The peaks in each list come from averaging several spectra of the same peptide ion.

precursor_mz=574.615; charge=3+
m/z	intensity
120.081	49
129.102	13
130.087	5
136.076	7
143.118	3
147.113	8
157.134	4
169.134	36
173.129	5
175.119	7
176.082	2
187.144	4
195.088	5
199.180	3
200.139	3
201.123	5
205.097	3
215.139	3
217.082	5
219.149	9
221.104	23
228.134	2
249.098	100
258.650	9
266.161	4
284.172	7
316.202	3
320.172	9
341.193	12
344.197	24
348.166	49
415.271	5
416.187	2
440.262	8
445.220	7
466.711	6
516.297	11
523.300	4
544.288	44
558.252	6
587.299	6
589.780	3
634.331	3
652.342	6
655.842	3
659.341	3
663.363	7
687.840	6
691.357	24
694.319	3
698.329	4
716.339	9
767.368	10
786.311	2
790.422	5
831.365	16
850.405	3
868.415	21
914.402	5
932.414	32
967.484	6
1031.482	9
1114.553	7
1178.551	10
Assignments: 120.081 -> imm(F); 129.102 -> y1-H2O; 130.087 -> y1-NH3; 147.113 -> y1; 173.129 -> internal VT-CO; 195.088 -> internal GH; 201.123 -> internal VT; 217.082 -> internal TD; 221.104 -> a2; 249.098 -> b2; 266.161 -> y2-H2O; 284.172 -> y2; 320.172 -> a3; 341.193 -> y3; 344.197 -> internal PVF; 348.166 -> b3; 416.187 -> y7(2+); 440.262 -> y4; 445.220 -> b4; 466.711 -> y8(2+); 516.297 -> a5; 523.300 -> y5-CH4SO; 544.288 -> b5; 587.299 -> y5; 589.780 -> y10(2+); 652.342 -> y6-CH4SO; 655.842 -> y12-CH4SO(2+); 659.341 -> internal PVFVTD; 663.363 -> a6; 687.840 -> y12(2+); 691.357 -> b6; 698.329 -> y6-H2O; 716.339 -> y6; 767.368 -> y7-CH4SO; 790.422 -> b7; 831.365 -> y7; 868.415 -> y8-CH4SO; 914.402 -> y8-H2O; 932.414 -> y8; 967.484 -> y9-CH4SO; 1031.482 -> y9; 1114.553 -> y10-CH4SO; 1178.551 -> y10
Possible identities:
1. Q(pyro)HVPVFVTDEM(ox)VGHK - 0.99
PTMs: cyclisation to pyroglutamate on Q1 and oxidation on M11 | Calculated monoisotopic mass: 1720.8243 Da | Share of listed intensity explained: 84% | Bond coverage: 13 of 14 | Source protein: Small ribosomal subunit protein uS19 (rpsS, P0A7U3) | Location: 56-70 | Protein's organism: Escherichia coli | Stretches of unproven order: Q1-H2

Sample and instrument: This one is from Escherichia coli. The data were collected using HCD fragmentation.